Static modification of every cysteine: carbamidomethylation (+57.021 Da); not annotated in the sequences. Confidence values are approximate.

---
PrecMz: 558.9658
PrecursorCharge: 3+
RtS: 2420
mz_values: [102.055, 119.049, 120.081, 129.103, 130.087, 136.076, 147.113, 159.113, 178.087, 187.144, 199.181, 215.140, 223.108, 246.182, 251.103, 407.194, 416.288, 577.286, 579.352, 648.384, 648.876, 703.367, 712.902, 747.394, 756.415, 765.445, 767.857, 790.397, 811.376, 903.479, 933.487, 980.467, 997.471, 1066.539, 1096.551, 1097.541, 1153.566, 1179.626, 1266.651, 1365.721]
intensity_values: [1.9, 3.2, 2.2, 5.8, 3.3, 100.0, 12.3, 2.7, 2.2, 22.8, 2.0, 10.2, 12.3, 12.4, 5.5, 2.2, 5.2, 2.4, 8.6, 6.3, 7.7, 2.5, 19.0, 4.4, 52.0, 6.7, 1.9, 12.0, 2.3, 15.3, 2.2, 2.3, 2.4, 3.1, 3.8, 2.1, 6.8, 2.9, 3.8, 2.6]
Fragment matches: 147.11 -> y1 +K; 246.18 -> y2 +V; 416.29 -> y4 +GI; 579.35 -> y5 +Y; 765.45 -> y7 +SV; 648.38 -> y12^2; 712.90 -> y13^2 +E; 756.42 -> y14^2 +S; 251.10 -> b2 +YS; 811.38 -> b7; 997.47 -> b9 +VS; 1096.55 -> b10 +V; 129.10 -> y1-18; 130.09 -> y1-17; 223.11 -> a2; 407.19 -> internal SVYG; 102.06 -> immonium E; 120.08 -> immonium F; 136.08 -> immonium Y
Peptide call: YSEFRAGVSVYGIVK, probability 99%
Modified residues: none
Chemical formula: C78H119N19O22
Calculated monoisotopic mass: 1673.8777 Da
Backbone bonds with an ion: 10 of 14
Protein: Carboxymethylenebutenolidase homolog (CMBL, Q96DG6)
Position in protein: 145-159
Taxon: Homo sapiens
Precursor neutral mass: 1673.876 Da

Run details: Sampled organism(s): Homo sapiens. Digested with trypsin. Fragmented using HCD.